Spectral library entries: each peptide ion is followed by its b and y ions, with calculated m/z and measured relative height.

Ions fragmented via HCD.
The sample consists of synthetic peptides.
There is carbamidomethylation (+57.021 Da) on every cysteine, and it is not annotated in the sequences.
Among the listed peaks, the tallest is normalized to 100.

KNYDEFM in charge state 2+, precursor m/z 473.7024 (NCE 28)
[
797.35(53) <b6>
650.28(59) <b5>
521.24(14) <b4>
406.21(6) <b3>
325.64(2) <b5(2+)>
297.13(24) <y2>
243.15(4) <b2>
150.06(100) <y1>
]

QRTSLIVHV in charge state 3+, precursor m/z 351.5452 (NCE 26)
[
798.48(3) <b7>
699.41(2) <b6>
586.33(31) <b5>
580.38(6) <y5>
473.25(59) <b4>
467.30(47) <y4>
462.78(4) <y8(2+)>
386.21(6) <b3>
354.21(52) <y3>
285.17(5) <b2>
255.15(100) <y2>
234.15(6) <y4(2+)>
193.61(1) <b3(2+)>
118.09(3) <y1>
]

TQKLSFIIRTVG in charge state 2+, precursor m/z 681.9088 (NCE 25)
[
1133.70(46) <y10>
1005.61(89) <y9>
931.56(9) <b8>
892.53(100) <y8>
818.48(9) <b7>
805.49(29) <y7>
705.39(7) <b6>
658.42(22) <y6>
644.39(77) <b11(2+)>
631.39(8) <y11(2+)>
594.86(17) <b10(2+)>
567.36(84) <y10(2+)>
558.32(13) <b5>
545.34(19) <y5>
544.33(12) <b9(2+)>
471.29(45) <b4>
432.26(19) <y4>
358.21(23) <b3>
230.11(59) <b2>
]

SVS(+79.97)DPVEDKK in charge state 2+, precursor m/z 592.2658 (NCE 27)
[
997.42(29) <y8>
909.32(2) <b8>
830.43(20) <y7>
794.30(2) <b7>
715.40(100) <y6>
665.25(1) <b6>
618.35(4) <y5>
519.28(10) <y4>
499.22(17) <y8(2+)>
469.13(13) <b4>
415.72(1) <y7(2+)>
390.23(11) <y3>
358.20(10) <y6(2+)>
354.11(9) <b3>
275.21(38) <y2>
187.11(36) <b2>
147.11(11) <y1>
]

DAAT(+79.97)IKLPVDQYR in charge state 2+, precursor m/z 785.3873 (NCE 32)
[
1131.65(11) <y9>
1018.57(65) <y8>
890.47(56) <y7>
793.39(5) <b7>
777.39(100) <y6>
727.87(14) <y12(2+)>
680.34(3) <y5>
566.33(6) <y9(2+)>
509.79(3) <y8(2+)>
466.24(18) <y3>
439.12(4) <b4>
187.07(10) <b2>
175.12(5) <y1>
]

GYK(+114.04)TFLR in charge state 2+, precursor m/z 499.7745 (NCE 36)
[
941.52(1) <y6>
778.46(53) <y5>
536.32(100) <y4>
471.26(3) <y6(2+)>
463.23(11) <b3>
435.27(25) <y3>
389.73(4) <y5(2+)>
288.20(10) <y2>
221.09(4) <b2>
175.12(26) <y1>
]

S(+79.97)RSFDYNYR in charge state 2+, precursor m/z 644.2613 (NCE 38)
[
964.42(37) <y7>
877.38(22) <y6>
730.32(27) <y5>
673.23(1) <b5>
615.29(100) <y4>
560.76(59) <y8(2+)>
452.23(12) <y3>
338.18(12) <y2>
175.12(44) <y1>
]

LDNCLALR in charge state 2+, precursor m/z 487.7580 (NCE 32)
[
861.42(100) <y7>
746.40(89) <y6>
632.35(37) <y5>
503.19(4) <b4>
472.32(43) <y4>
359.24(52) <y3>
343.16(8) <b3>
316.68(3) <y5(2+)>
288.20(16) <y2>
229.12(26) <b2>
175.12(21) <y1>
]

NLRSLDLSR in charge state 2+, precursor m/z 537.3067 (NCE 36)
[
899.49(10) <b8>
812.46(15) <b7>
699.38(100) <b6>
690.38(42) <y6>
603.35(9) <y5>
584.35(5) <b5>
490.26(11) <y4>
480.29(4) <y8(2+)>
471.27(3) <b4>
423.74(6) <y7(2+)>
384.24(9) <b3>
375.24(76) <y3>
350.19(6) <b6(2+)>
262.15(6) <y2>
228.13(8) <b2>
175.12(43) <y1>
]